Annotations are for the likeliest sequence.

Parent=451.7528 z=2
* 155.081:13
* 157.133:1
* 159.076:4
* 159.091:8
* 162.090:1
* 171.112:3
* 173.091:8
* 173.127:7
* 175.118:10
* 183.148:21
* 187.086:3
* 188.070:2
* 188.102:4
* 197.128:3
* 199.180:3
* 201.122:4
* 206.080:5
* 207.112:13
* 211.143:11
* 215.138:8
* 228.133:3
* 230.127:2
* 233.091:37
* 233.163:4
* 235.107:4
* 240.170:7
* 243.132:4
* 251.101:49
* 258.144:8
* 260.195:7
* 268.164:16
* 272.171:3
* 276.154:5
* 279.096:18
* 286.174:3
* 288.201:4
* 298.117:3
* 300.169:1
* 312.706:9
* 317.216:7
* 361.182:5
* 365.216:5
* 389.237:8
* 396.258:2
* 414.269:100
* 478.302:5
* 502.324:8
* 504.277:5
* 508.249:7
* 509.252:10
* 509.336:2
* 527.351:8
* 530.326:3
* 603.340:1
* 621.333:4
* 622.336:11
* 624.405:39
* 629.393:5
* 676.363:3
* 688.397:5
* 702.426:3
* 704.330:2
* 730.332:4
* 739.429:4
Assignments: 260.195 is y2 +IK; 317.216 is y3 +G; 414.269 is y4 +P; 527.351 is y5 +L; 624.405 is y6 +P; 312.706 is y6(2+); 739.429 is y7 +D; 279.096 is b2 +YD; 396.258 is y4-H2O; 251.101 is a2; 155.081 is int(PG); 171.112 is int(GI); 183.148 is int(PL-CO); 211.143 is int(PL); 268.164 is int(LPG); 365.216 is int(PLPG); 478.302 is int(PLPGI)
Top hit: YDPLPGIK (near certain)
Modified residues: none
Molecular formula: C43H67N9O12
Calculated mass: 901.4909 Da
Precursor neutral mass: 901.491 Da

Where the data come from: The digest was prepared with trypsin. Acquisition instrument: Q Exactive.